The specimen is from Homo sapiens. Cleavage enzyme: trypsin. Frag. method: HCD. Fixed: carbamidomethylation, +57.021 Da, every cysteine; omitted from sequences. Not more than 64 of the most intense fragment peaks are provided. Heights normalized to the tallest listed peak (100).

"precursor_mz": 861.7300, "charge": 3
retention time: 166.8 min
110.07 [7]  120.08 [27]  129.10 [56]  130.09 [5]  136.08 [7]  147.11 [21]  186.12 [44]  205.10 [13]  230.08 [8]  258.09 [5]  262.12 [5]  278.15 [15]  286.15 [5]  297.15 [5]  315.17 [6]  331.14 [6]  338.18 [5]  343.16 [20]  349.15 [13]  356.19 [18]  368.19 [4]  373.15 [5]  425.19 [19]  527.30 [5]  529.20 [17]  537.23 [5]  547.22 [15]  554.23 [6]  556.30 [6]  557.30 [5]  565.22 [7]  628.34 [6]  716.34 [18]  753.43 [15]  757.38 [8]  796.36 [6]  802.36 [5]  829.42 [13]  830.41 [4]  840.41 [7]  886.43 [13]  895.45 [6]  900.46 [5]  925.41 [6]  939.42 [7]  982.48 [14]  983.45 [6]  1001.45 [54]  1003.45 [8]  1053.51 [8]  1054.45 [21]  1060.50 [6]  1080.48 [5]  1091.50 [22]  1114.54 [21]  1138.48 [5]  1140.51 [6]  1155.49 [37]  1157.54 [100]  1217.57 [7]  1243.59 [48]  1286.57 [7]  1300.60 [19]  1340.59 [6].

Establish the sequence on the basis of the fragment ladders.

Precursor record: m/z 861.7300 | charge 3+ | neutral mass 2582.168 Da.

The y series is read from the C-terminus and starts from water plus a proton (19.018):
y1 147.11: +128.09 = K
y2 278.15: +131.04 = M
y3 425.19: +147.04 = M(+15.99)
y4 554.23: +129.04 = E
y6 796.36: +242.13 = possibly E + L/I, or K + N (order not shown)
y7 925.41: +129.05 = E
y8 1054.45: +129.04 = E
y9 1155.49: +101.04 = T
y11 1340.59: +185.10 = possibly A + N, or G + K, or G + Q (order not shown)
Beyond the last y ion, up to the whole peptide (MH+): 1242.59 = an unassigned stretch

b ladder (N-terminus first), start = proton (1.007):
b2 286.15: +285.14 = possibly E + R, or V + W (order not shown)
b4 527.30: +241.15 = possibly L/I + Q (order not shown)
b5 628.34: +101.04 = T
b6 757.38: +129.04 = E
b7 886.43: +129.05 = E
b8 1001.45: +115.02 = D
b9 1114.54: +113.09 = L/I
b10 1243.59: +129.05 = E
b11 1300.60: +57.01 = G

From b 1300.60, y 1155.49 and the neutral mass: 128.09 = K

Combined: (285.14 Da)(241.15 Da)TEEDLEGKTEE(242.13 Da)EM[+15.9949]MK. These steps give only the mass of each gap. I and L are not distinguished.

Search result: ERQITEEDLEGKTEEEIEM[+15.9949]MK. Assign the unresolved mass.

The gap of 285.14 is ER, calculated 285.144.
The gap of 241.15 is QI, calculated 241.143.
The gap of 242.13 is EI, calculated 242.127.
Calculated mass 2582.173 Da; observed 2582.168 Da.

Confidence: strong, 90%
Competing matches: ERQITEEDLEGKTEEEIEMM[+15.9949]K (very weak, 5%)
Peak annotations under the best match:
- 129.10: y1-H2O+
- 130.09: y1-NH3+
- 147.11: y1+
- 278.15: y2+
- 286.15: b2+
- 297.15: int(EGK-H2O)
- 315.17: int(EGK)
- 425.19: y3+
- 527.30: b4+
- 554.23: y4+
- 628.34: b5+
- 757.38: b6+
- 796.36: y6+
- 840.41: parent-CH4SO+++
- 886.43: b7+
- 925.41: y7+
- 983.45: b8-H2O+
- 1001.45: b8+
- 1054.45: y8+
- 1091.50: y9-CH4SO+
- 1114.54: b9+
- 1138.48: y9-NH3+
- 1140.51: y19-H2O++
- 1155.49: y9+
- 1243.59: b10+
- 1300.60: b11+
- 1340.59: y11+